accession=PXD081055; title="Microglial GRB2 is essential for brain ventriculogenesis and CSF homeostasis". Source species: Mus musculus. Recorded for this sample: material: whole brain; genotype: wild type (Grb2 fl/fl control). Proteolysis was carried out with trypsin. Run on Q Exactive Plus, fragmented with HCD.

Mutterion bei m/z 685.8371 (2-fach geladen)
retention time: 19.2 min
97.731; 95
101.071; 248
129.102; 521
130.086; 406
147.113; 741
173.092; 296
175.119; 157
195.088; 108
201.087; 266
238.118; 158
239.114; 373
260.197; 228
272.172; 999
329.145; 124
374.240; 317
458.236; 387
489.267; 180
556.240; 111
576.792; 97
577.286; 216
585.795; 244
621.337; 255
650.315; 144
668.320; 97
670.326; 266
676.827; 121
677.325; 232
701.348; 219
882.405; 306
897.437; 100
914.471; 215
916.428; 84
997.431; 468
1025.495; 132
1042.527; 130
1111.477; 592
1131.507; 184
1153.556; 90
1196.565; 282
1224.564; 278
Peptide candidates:
- AEQQGRPDDNLK	99%
Molecular formula: C55H91N19O22
Intensity explained: 72%
Cleavages seen: 9 of 11
Protein match: Adenylate kinase isoenzyme 5 (Ak5, Q920P5)
Observed mass: 1369.660 Da
Order not fixed by the main ion series: G5-R6, P7-D8
Peak identities: 101.071 -> imm. Q, 129.102 -> y1-H2O, 130.086 -> y1-NH3, 147.113 -> y1, 173.092 -> a2, 201.087 -> b2, 260.197 -> y2, 329.145 -> b3, 374.240 -> y3, 489.267 -> y4, 556.240 -> b10 2+, 576.792 -> y10-H2O 2+, 577.286 -> y10-NH3 2+, 585.795 -> y10 2+, 650.315 -> y11 2+, 670.326 -> b6, 676.827 -> precursor-H2O 2+, 677.325 -> precursor-NH3 2+, 701.348 -> y6, 882.405 -> b8, 897.437 -> y8-NH3, 914.471 -> y8, 997.431 -> b9, 1025.495 -> y9-NH3, 1042.527 -> y9, 1111.477 -> b10, 1153.556 -> y10-NH3, 1196.565 -> a11, 1224.564 -> b11